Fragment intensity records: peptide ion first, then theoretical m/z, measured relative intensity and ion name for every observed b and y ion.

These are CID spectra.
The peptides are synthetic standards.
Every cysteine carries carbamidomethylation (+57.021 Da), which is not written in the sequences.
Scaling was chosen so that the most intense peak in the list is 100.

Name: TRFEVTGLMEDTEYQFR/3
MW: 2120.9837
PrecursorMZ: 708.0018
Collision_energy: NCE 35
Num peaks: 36
258.156 1 b2
322.187 33 y2
367.695 1 b6^2
396.206 1 b7^2
422.203 2 y6^2
450.246 30 y3
452.748 15 b8^2
479.717 1 y7^2
518.268 30 b9^2
534.267 4 b4
544.238 8 y8^2
582.790 37 b10^2
609.758 15 y9^2
613.309 82 y4
633.336 15 b5
640.303 27 b11^2
666.300 4 y10^2
690.827 70 b12^2
694.811 7 y11^2
734.383 9 b6
742.352 28 y5
745.335 4 y12^2
755.348 100 b13^2
791.405 6 b7
836.880 20 b14^2
843.400 23 y6
859.391 1 y14^2
900.909 79 b15^2
904.489 31 b8
958.427 30 y7
974.443 53 b16^2
1035.529 13 b9
1087.469 19 y8
1164.572 7 b10
1218.510 6 y9
1279.599 3 b11

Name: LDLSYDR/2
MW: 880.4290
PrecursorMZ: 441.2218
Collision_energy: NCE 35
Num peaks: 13
175.119 3 y1
229.118 51 b2
290.146 4 y2
327.166 8 y5^2
342.202 18 b3
384.680 4 y6^2
429.234 15 b4
453.209 32 y3
540.241 53 y4
592.298 1 b5
653.325 100 y5
707.325 1 b6
768.352 12 y6

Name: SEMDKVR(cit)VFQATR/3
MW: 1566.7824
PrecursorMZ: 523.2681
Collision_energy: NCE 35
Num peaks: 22
217.082 15 b2
276.167 3 y2
311.669 6 y5^2
347.204 8 y3
348.122 2 b3
361.203 4 y6^2
424.203 7 b7^2
439.746 4 y7^2
463.149 2 b4
473.737 5 b8^2
475.262 13 y4
489.280 1 y8^2
547.271 3 b9^2
610.841 17 y10^2
622.331 14 y5
646.819 2 b11^2
676.361 100 y11^2
690.313 2 b6
697.343 1 b12^2
721.399 8 y6
847.398 2 b7
946.466 4 b8

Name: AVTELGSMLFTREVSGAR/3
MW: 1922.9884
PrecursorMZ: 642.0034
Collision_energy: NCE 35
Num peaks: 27
272.160 2 b3
303.178 1 y3
387.714 2 y7^2
390.210 11 y4
401.203 3 b4
438.238 5 y8^2
489.278 6 y5
511.773 10 y9^2
514.287 14 b5
568.315 5 y10^2
571.309 4 b6
618.321 10 y6
633.835 6 y11^2
653.845 1 b12^2
677.351 13 y12^2
705.862 89 y13^2
718.366 13 b13^2
762.404 24 y14^2
767.900 11 b14^2
774.422 2 y7
789.381 2 b8
811.416 3 b15^2
826.925 21 y15^2
877.449 100 y16^2
902.465 3 b9
1049.534 1 b10
1150.581 1 b11